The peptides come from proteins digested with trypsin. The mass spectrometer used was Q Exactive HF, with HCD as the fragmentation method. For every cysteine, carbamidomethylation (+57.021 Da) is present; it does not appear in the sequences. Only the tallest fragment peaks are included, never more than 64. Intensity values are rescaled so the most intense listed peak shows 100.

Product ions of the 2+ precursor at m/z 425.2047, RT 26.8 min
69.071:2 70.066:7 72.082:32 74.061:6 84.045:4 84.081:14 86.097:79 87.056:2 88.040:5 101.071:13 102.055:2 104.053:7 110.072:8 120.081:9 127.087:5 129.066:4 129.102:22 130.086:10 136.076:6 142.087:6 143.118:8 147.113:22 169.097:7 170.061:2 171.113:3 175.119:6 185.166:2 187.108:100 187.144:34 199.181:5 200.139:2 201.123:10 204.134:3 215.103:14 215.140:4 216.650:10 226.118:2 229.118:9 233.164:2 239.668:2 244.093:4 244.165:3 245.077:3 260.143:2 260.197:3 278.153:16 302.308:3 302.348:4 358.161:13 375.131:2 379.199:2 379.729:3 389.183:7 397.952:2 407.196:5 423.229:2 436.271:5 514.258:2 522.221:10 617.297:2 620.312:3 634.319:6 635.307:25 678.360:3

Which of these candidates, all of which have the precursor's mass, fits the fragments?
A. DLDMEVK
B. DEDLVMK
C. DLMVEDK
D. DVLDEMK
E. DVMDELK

D; DVLDEMK. Per candidate, the matched b and y ions number 2 for A, 3 for B, 2 for C, 6 for D and 4 for E.

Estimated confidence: 0.99
Peak annotations: 147.11 -> y1, 278.15 -> y2, 407.20 -> y3, 522.22 -> y4, 635.31 -> y5, 215.10 -> b2, 129.10 -> y1-H2O, 130.09 -> y1-NH3, 260.14 -> y2-H2O, 389.18 -> y3-H2O, 617.30 -> y5-H2O, 88.04 -> a1, 187.11 -> a2, 201.12 -> int LD-CO, 229.12 -> int LD, 245.08 -> int DE, 358.16 -> int LDE, 72.08 -> imm(V), 84.05 -> imm(E-H2O), 84.08 -> imm(K-NH3), 86.10 -> imm(L/I), 102.06 -> imm(E), 104.05 -> imm(M)